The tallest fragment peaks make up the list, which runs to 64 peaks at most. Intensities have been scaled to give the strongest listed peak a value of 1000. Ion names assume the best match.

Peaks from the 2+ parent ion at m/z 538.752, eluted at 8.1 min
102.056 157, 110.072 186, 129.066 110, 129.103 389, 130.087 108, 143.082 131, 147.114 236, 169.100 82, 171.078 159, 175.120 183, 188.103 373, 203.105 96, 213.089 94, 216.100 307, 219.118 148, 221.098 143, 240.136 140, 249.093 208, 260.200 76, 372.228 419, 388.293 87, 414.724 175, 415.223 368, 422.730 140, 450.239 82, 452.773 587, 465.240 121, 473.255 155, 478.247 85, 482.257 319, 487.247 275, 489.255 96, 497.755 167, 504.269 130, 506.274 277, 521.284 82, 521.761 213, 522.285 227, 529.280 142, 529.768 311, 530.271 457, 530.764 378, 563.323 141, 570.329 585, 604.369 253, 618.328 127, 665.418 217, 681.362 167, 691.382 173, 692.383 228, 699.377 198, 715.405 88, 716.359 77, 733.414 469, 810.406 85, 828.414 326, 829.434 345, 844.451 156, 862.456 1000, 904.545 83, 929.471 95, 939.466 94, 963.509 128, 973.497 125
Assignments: imm E = 102.056 | y1-H2O = 129.103 | y1-NH3 = 130.087 | y1 = 147.114 | a2 = 221.098 | b2 = 249.093 | y4 = 372.228 | y9²⁺ = 465.240 | y6 = 570.329 | y7-H2O = 681.362 | y7 = 699.377 | y8-H2O = 810.406 | y8 = 828.414 | y9 = 929.471
Assignment: M(ox)TEEPTPAGK
How sure: 0.99
PTMs: oxidation on M1; Intensity explained: 24%; Bond coverage: 6 of 9; Protein: nitrite reductase (cytochrome; ammonia-forming) (C3Y92_17155, A0A4P6HQ15); Residues: 61-70; Observed mass: 1075.489 Da; Residues whose order the peaks leave open: P5-T6, P7-G9

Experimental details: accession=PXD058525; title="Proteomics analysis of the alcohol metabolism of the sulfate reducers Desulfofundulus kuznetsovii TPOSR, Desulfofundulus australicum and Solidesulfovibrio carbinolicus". The sample: material: cells; genotype: wild type; treatment: electron donor: methanol; dose: 20 mM; medium: sulfate basal medium with cobalt and vitamin B12; time: mid-exponential phase. Protease for the digest: trypsin. Instrument: Orbitrap Exploris 480 (fragmentation by HCD).